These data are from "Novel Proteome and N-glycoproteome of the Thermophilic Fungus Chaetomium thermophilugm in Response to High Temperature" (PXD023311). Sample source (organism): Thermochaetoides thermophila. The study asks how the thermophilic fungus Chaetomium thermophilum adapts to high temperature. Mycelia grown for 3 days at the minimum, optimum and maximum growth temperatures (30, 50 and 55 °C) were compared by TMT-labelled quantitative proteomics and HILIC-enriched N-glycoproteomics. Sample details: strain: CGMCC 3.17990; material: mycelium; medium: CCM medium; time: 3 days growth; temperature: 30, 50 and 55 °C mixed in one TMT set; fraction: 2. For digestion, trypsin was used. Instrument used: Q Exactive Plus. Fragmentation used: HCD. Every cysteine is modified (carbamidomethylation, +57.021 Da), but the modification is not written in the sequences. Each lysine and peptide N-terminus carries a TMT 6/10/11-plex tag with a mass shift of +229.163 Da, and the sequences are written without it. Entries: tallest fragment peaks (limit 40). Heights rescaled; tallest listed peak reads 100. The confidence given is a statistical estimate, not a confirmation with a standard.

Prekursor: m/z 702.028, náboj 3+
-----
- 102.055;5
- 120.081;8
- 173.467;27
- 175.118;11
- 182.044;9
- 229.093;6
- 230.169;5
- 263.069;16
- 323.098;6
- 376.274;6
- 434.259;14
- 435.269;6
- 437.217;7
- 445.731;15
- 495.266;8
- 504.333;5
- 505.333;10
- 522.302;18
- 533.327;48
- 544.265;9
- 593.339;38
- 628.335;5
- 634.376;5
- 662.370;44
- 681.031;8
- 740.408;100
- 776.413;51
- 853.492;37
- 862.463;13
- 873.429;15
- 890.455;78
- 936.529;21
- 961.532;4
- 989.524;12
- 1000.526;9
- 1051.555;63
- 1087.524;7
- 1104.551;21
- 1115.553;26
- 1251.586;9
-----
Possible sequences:
* FGVENNVDM[Oxidation]IFASFIR, 0.99
Modified residues: oxidation on M9; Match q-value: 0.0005; Protein: Pyruvate kinase (CTHT_0017880, G0S2N6); Location: 214-229; Organism: Chaetomium thermophilum; Order not shown by the fragments: F1-G2, F14-I15
Identified fragments: 740.408 -> y6 | 890.455 -> b6 | 1051.555 -> y9-CH4SO | 776.413 -> b5 | 533.327 -> b3 | 662.370 -> b4 | 593.339 -> y5 | 853.492 -> y7 | 1115.553 -> y9 | 1104.551 -> b8 | 936.529 -> y8-CH4SO | 522.302 -> y4 | 263.069 -> internal DM[Oxidation] | 873.429 -> b6-NH3 | 434.259 -> b2 | 862.463 -> a6 | 989.524 -> b7 | 175.118 -> y1 | 505.333 -> a3 | 1000.526 -> y8 | 1251.586 -> b9 | 120.081 -> Imm-F | 1087.524 -> b8-NH3 | 229.093 -> internal NN | 435.269 -> y3 | 634.376 -> a4 | 230.169 -> cleaved tag | 102.055 -> Imm-E | 961.532 -> a7